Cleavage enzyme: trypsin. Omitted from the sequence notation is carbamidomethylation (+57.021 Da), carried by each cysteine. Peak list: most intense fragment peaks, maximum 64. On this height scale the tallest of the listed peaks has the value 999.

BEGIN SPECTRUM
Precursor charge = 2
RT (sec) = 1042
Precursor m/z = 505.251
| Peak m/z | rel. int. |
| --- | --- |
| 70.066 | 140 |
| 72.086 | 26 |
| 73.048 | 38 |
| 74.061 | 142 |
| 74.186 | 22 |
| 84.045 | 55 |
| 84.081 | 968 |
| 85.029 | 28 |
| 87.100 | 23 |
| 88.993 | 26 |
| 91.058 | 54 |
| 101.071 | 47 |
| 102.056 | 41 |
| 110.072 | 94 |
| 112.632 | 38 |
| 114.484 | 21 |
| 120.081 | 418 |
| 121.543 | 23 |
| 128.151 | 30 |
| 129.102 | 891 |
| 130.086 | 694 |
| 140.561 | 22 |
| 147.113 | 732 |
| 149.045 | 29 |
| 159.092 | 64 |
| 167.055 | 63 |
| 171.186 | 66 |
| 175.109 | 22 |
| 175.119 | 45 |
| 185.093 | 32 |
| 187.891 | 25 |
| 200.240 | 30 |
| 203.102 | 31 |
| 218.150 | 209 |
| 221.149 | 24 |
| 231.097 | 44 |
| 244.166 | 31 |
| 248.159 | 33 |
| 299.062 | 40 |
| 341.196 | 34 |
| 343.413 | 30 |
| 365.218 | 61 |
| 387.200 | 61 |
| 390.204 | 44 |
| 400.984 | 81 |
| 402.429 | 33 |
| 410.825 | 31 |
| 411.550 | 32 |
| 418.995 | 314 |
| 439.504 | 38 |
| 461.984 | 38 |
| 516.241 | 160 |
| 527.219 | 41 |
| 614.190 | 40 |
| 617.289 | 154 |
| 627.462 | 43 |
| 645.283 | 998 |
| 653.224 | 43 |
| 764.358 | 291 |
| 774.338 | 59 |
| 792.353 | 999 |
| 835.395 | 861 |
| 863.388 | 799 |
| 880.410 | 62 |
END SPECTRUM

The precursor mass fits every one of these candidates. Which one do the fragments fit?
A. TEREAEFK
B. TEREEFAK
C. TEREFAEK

TEREEFAK, candidate B.

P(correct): 99%
Assignments: 74.061: a1; 84.045: imm E-H2O; 84.081: imm K-NH3; 102.056: imm E; 120.081: imm F; 129.102: y1-H2O; 130.086: y1-NH3; 147.113: y1; 203.102: a2; 218.150: y2; 231.097: b2; 365.218: y3; 387.200: b3; 390.204: y6++; 516.241: b4; 617.289: a5; 645.283: b5; 764.358: a6; 774.338: b6-H2O; 792.353: b6; 835.395: a7; 863.388: b7